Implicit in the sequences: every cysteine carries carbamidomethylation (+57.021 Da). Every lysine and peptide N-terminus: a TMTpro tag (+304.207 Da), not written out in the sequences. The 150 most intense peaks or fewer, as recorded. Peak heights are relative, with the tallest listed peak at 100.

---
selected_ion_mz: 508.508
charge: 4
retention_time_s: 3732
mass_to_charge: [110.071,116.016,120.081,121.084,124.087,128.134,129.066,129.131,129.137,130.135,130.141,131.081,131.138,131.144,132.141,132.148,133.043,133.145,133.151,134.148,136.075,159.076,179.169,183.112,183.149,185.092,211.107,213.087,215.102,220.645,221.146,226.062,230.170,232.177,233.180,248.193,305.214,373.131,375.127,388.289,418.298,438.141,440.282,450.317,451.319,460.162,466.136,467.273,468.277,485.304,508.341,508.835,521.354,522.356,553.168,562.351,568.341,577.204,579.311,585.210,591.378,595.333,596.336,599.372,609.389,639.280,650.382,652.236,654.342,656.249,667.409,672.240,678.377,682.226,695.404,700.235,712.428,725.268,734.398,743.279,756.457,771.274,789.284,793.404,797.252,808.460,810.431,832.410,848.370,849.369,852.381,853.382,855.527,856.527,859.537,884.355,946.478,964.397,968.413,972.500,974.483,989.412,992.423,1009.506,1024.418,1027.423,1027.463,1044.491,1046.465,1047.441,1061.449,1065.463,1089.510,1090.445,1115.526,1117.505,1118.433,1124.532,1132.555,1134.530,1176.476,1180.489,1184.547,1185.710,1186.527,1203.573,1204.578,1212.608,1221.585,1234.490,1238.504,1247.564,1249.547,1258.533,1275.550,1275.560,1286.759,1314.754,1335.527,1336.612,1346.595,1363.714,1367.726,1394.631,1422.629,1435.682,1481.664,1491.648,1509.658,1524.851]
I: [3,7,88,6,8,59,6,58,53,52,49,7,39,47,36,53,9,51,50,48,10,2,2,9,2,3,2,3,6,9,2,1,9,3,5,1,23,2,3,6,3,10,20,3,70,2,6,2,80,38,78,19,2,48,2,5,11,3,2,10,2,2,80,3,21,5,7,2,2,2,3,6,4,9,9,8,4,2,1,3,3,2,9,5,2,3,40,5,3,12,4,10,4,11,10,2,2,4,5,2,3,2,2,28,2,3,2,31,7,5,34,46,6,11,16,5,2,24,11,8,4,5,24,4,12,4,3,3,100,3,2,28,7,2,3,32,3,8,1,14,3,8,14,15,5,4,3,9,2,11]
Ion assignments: 451.32 y1 +K, 522.36 y2 +A, 609.39 y3 +S, 756.46 y4 +F, 1124.53 y7 +D(+21.98)AC, 1221.59 y8 +P, 1336.61 y9 +D, 1435.68 y10 +V, 468.28 b1 +Y, 596.34 b2 +Q, 695.40 b3 +V, 810.43 b4 +D, 1044.49 b6 +PD(+21.98), 1115.53 b7 +A, 1275.56 b8 +C, 1422.63 b9 +F, 1509.66 b10 +S, 591.38 y3-H2O, 1203.57 y8-H2O, 579.31 b2-NH3, 678.38 b3-NH3, 793.40 b4-NH3, 1027.46 b6-NH3, 1258.53 b8-NH3, 1491.65 b10-H2O, 440.28 a1, 568.34 a2, 667.41 a3, 1247.56 a8, 1394.63 a9, 1481.66 a10, 131.08 int(SA-CO), 159.08 int(SA), 185.09 int(DP-CO), 213.09 int(DP), 215.10 int(VD), 466.14 int(PD(+21.98)AC), 700.24 int(PD(+21.98)ACFS), 120.08 immonium F, 133.04 immonium C(cam), 136.08 immonium Y, 305.21 whole tag, 128.13 reporter ion, 129.13 reporter ion, 129.14 reporter ion, 130.14 reporter ion, 130.14 reporter ion, 131.14 reporter ion, 131.14 reporter ion, 132.14 reporter ion, 132.15 reporter ion, 133.15 reporter ion, 133.15 reporter ion, 134.15 reporter ion, 121.08 immonium F M+1, 1204.58 y8-H2O M+1
Potential peptides:
1. YQVDPDACFSAK with a sodium ion in place of a proton (+21.982 Da); the site is not settled (prob. 90%)
Protein: Non-selective voltage-gated ion channel VDAC1 (Vdac1, Q9Z2L0); Protein positions: 225-236; Organism: Rattus norvegicus

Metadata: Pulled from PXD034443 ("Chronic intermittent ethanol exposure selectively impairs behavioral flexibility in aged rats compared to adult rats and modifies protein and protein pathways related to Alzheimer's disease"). Organism of origin: Rattus norvegicus. Conditions of this sample: material: hippocampus; time: aged (70 weeks old at start); tmt mix: ethanol gavage and water gavage rats; fraction: 24. Proteolytic enzyme: trypsin. The measurements were made on Q Exactive HF.